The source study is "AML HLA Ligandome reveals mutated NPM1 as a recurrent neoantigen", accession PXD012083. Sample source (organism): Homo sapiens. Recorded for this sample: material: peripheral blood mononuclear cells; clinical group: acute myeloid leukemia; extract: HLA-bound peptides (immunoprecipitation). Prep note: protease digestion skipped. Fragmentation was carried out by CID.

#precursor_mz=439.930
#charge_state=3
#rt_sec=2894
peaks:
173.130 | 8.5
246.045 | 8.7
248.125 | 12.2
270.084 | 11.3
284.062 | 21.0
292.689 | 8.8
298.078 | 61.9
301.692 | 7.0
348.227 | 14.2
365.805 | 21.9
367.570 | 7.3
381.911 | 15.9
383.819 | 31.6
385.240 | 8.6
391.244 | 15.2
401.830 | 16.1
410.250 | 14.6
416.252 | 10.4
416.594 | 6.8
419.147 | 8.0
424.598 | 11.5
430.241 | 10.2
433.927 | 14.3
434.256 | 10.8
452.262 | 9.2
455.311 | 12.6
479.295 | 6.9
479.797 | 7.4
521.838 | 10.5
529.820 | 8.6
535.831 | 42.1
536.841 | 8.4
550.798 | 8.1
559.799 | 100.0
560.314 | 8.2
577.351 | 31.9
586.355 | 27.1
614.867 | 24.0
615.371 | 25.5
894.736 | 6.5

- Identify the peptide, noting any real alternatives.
  RAVKFQRAITGA, probability 0.99

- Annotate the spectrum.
  535.831 (b9++), 577.351 (b10-H2O++), 586.355 (b10++), 615.371 (b11++ M+1), 614.867 (b11++), 433.927 (prec-H2O+++), 455.311 (b4), 248.125 (y3), 434.256 (prec-NH3+++), 292.689 (b5-H2O++), 479.797 (b8++ M+1), 301.692 (b5++), 479.295 (b8++)

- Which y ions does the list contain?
  y3.

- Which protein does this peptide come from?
  Large ribosomal subunit protein eL24 (RPL24, P83731), residues 74 to 85.

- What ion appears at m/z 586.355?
  The peak at m/z 586.355 is assigned to b10++, which represents the first 10 residues (RAVKFQRAIT), charge 2+.

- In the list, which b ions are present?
  b4, b5, b8, b9, b10 and b11.